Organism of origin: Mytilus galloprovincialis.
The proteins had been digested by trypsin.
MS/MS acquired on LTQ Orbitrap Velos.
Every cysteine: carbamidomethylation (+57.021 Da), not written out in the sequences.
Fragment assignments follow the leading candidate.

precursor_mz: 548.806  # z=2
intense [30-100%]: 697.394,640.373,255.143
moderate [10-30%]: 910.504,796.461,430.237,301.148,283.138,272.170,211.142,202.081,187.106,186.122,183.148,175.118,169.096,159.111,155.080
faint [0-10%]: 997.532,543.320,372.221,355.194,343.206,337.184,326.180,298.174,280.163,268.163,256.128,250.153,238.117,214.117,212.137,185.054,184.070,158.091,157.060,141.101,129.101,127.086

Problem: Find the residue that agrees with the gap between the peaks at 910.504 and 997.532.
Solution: A gap of 87.028 fits serine (S), residue mass 87.032.

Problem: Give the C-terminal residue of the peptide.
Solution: The residue is arginine (R).

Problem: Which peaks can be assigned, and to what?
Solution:
int(GP-CO) 127.086
int(GP) 155.080
y1-NH3+ 158.091
a2+ 159.111
b2-H2O+ 169.096
y1+ 175.118
int(PL-CO) 183.148
int(SN-H2O) 184.070
int(NV-CO) 186.122
b2+ 187.106
int(SN) 202.081
int(PL) 211.142
int(NV) 214.117
int(SAP-H2O) 238.117
y2-NH3+ 255.143
int(SAP) 256.128
int(GPL) 268.163
y2+ 272.170
int(PLS-H2O) 280.163
b3-H2O+ 283.138
int(PLS) 298.174
b3+ 301.148
y3-NH3+ 326.180
y3+ 343.206
int(GPLS) 355.194
y4+ 430.237
y5+ 543.320
y6+ 640.373
y7+ 697.394
y8+ 796.461
y9+ 910.504
y10+ 997.532

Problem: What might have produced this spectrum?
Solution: VSNVGPLSAPR - 0.99

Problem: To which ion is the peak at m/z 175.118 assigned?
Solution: m/z: 175.118 | Ion: y1+ | Description: the last residue (R), charge 1+

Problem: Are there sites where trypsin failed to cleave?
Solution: No site was missed.

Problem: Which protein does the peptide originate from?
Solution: Uncharacterized protein (MGAL_10B016120, A0A8B6HQ63), residues 365 to 375 (shared; other genes: 1).